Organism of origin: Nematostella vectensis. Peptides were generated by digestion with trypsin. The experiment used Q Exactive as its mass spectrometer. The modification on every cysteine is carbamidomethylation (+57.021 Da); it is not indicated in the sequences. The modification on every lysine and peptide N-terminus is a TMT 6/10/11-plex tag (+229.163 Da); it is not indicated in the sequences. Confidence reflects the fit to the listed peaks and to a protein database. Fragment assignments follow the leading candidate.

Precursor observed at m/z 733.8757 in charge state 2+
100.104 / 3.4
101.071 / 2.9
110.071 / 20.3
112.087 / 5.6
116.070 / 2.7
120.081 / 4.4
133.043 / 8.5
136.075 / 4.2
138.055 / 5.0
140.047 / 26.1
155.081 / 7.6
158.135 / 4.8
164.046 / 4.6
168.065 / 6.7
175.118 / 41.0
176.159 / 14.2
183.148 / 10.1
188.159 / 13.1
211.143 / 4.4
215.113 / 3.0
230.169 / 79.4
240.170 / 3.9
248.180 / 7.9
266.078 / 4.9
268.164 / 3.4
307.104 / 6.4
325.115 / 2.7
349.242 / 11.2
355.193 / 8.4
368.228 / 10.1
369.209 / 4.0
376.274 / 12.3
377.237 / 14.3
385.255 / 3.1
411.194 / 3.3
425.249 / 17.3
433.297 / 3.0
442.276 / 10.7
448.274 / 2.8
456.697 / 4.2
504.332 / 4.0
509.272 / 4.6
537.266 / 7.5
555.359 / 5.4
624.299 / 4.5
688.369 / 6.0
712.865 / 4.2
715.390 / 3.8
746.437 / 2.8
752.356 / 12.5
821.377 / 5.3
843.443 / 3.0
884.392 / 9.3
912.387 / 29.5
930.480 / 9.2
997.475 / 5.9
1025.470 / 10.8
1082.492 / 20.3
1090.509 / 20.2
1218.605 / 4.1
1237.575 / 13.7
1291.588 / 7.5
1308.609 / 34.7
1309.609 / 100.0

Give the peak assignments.
175.118 = y1 +R | 385.255 = y3 +PI | 442.276 = y4 +G | 555.359 = y5 +I | 715.390 = y6 +C | 843.443 = y7 +Q | 930.480 = y8 +S | 1090.509 = y9 +C | 377.237 = b1 +F | 537.266 = b2 +C | 624.299 = b3 +S | 752.356 = b4 +Q | 912.387 = b5 +C | 1025.470 = b6 +I | 1082.492 = b7 +G | 368.228 = y3-NH3 | 425.249 = y4-NH3 | 349.242 = a1 | 509.272 = a2 | 884.392 = a5 | 997.475 = a6 | 268.164 = int IGP | 101.071 = imm. Q | 112.087 = imm. R-NH3 | 120.081 = imm. F | 133.043 = imm. C(cam) | 230.169 = intact tag

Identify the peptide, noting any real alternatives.
FCSQCIGPIR (prob. 0.99)

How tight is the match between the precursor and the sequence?
The m/z calculates to 733.8759, so the error is -0.3 ppm.

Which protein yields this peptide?
ShKT domain-containing protein (NEMVEDRAFT_v1g241092, A7RW24), residues 121 to 130.

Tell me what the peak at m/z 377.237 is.
The peak at m/z 377.237 comes from b1, that is, the first residue (F), charge 1+.